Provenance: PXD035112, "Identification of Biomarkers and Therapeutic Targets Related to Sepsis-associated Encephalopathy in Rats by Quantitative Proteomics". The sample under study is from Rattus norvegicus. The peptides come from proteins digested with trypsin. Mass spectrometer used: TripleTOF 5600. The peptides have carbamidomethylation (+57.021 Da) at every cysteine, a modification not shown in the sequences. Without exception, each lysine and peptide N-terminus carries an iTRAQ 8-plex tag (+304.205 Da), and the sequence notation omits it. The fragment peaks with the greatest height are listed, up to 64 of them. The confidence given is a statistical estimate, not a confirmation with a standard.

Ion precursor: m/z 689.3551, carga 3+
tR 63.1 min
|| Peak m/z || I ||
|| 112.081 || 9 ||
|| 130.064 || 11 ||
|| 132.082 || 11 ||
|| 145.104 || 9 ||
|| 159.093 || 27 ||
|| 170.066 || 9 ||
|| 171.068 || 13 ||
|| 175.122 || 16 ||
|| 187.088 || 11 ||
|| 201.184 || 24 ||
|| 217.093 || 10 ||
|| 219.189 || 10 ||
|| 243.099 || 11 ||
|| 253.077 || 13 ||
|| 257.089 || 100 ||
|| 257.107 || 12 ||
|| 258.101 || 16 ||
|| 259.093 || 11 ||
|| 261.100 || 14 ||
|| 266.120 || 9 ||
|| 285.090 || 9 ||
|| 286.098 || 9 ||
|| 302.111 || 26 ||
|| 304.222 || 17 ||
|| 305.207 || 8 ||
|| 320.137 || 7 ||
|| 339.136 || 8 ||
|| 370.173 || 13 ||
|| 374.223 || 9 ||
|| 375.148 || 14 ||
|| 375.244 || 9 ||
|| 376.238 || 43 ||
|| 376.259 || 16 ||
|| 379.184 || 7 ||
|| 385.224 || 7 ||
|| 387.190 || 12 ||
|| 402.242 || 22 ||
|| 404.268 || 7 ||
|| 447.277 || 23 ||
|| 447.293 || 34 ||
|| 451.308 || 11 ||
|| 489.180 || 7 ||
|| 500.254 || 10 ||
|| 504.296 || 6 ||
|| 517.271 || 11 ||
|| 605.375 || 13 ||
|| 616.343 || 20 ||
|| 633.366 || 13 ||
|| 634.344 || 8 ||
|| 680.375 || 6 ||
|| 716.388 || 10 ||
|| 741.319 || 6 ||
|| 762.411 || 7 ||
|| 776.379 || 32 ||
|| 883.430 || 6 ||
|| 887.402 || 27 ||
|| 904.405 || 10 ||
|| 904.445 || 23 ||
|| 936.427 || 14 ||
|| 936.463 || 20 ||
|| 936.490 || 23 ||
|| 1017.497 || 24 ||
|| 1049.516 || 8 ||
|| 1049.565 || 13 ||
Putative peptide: AAWTSDIIQCVDNIR, probability 0.99
Formula: C82[13C]7H144N25[15N]O28S
Calculated monoisotopic mass: 2065.0569 Da
Precursor error: -6.5 ppm
Intensity explained: 33%
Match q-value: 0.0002
Protein match: Ras-specific guanine nucleotide-releasing factor 1 (Rasgrf1, P28818)
Location: 571-585
Species: Rattus norvegicus
Residues whose order the peaks leave open: A1-A2, T4-D6, N13-I14
Ions assigned: 159.093 imm W, 175.122 y_1, 385.224 y_3-17, 402.242 y_3, 447.293 b_2, 489.180 int(CVDN), 500.254 y_4-17, 517.271 y_4, 605.375 a_3, 616.343 y_5, 633.366 b_3, 776.379 y_6, 887.402 y_7-17, 904.445 y_7, 936.463 b_6, 1017.497 y_8, 1049.565 b_7